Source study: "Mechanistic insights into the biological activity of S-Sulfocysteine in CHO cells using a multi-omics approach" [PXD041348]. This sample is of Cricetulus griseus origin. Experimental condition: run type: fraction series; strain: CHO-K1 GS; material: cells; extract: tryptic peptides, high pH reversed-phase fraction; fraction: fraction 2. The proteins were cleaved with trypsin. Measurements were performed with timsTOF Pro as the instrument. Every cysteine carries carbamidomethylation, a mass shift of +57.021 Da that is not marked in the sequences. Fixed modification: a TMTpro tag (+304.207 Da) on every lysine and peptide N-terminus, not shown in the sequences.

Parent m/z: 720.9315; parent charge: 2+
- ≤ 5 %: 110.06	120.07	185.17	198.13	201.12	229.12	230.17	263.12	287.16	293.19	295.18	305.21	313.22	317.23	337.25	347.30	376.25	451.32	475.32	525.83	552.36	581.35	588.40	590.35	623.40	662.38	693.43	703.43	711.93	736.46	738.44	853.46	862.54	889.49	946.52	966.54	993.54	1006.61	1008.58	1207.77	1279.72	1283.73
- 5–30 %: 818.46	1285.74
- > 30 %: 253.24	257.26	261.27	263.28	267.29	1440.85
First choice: AVIDDATK
Posterior probability: 0.90
Modifications: only the fixed ones; Formula: C51[13C]14H111N11[15N]4O20; Calculated monoisotopic mass: 1439.8481 Da; Matched intensity: 26%; Backbone bonds with an ion: 7 of 7; Neutral mass: 1439.848 Da; Peptide ends: one end was not made by the enzyme; Residues the ladder does not order: none
Peak assignments: {"y1": 451.32, "y2": 552.36, "y3": 623.40, "y4": 738.44, "y5": 853.46, "y6": 966.54, "b1": 376.25, "b2": 475.32, "b3": 588.40, "b4": 703.43, "b5": 818.46, "b6": 889.49, "precursor-H2O^2": 711.93, "precursor": 1440.85, "whole tag": 305.21}